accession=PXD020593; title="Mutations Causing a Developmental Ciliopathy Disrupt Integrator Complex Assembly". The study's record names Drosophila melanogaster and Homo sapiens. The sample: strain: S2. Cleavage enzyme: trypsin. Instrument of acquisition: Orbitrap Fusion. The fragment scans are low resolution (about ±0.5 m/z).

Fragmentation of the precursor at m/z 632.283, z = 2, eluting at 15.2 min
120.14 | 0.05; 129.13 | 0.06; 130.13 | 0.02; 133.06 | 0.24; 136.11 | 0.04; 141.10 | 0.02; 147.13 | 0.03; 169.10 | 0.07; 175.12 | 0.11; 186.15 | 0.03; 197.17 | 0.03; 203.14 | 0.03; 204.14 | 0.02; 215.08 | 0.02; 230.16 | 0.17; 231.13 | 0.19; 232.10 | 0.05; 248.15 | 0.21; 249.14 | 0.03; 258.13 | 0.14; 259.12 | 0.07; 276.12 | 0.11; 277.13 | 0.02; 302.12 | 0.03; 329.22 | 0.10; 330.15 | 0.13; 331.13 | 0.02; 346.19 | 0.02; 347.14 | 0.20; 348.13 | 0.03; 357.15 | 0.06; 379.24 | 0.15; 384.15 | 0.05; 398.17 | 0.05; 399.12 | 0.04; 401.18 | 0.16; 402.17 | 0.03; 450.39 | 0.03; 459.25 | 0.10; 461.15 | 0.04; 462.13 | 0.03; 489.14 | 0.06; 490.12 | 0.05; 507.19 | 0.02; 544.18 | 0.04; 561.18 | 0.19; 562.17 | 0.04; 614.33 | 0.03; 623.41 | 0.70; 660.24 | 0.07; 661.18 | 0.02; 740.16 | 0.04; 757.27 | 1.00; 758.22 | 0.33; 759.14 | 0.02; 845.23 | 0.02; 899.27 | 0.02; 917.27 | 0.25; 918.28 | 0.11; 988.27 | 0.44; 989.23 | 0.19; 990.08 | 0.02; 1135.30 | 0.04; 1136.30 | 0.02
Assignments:
757.27 → y6
623.41 → prec-H2O++
988.27 → y8
758.22 → y6 isotope
917.27 → y7
248.15 → a2
347.14 → b3
989.23 → y8 isotope
561.18 → y4
401.18 → y3
379.24 → y6++
258.13 → b2-H2O
330.15 → b3-NH3
918.28 → y7 isotope
175.12 → y1
276.12 → b2
459.25 → y7++
329.22 → b3-H2O
660.24 → y5
489.14 → b4-H2O
384.15 → y3-NH3
120.14 → F immonium
562.17 → y4 isotope
544.18 → y4-NH3
402.17 → y3 isotope
661.18 → y5 isotope
507.19 → b4
899.27 → y7-H2O
845.23 → b7-H2O
Putative peptide: QFAC(+57.02)PVC(+57.02)PER [0.99]
Elemental formula: C53H82N16O16S2 | Calculated mass: 1262.5536 Da | Matched intensity: 75% | From protein: Zinc finger protein ZIPIC (ZIPIC, Q9VAB8) | Residues: 311-320 | Organism: Drosophila melanogaster | Neutral mass: 1262.551 Da